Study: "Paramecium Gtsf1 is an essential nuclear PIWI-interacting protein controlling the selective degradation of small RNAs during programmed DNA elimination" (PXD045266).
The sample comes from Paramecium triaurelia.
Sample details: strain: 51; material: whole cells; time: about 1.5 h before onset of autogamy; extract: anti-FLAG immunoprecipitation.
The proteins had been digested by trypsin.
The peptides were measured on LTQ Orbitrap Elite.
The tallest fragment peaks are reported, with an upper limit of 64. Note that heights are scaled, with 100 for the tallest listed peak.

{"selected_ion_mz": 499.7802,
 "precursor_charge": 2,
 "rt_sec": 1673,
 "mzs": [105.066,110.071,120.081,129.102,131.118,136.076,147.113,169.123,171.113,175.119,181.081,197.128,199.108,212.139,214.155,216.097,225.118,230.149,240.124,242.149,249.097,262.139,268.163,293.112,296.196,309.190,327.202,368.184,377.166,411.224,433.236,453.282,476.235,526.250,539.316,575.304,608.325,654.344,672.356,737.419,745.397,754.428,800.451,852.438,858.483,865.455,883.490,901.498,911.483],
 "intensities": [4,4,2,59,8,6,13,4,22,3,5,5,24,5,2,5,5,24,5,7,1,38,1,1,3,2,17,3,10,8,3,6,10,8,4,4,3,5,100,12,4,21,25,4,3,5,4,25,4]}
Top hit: PTKPVVDDK
Reliability: 99%
Runners-up: none close
Modifications: none; Precursor mass error: +1.4 ppm; Neutral mass: 997.546 Da; Specificity: one end was not made by the enzyme; Order taken from the database: none
Peaks accounted for:
y1 +K: 147.113
y2 +D: 262.139
y3 +D: 377.166
y4 +V: 476.235
y5 +V: 575.304
y6 +P: 672.356
y7 +K: 800.451
y8 +T: 901.498
b2 +PT: 199.108
b3 +K: 327.202
b7: 737.419
b8 +D: 852.438
y1-H2O: 129.102
y6-H2O: 654.344
y8-H2O: 883.490
b3-H2O: 309.190
a2: 171.113
PV internal: 197.128
TK-H2O internal: 212.139
TK internal: 230.149
PVV internal: 296.196
PVVD internal: 411.224
PVVDD internal: 526.250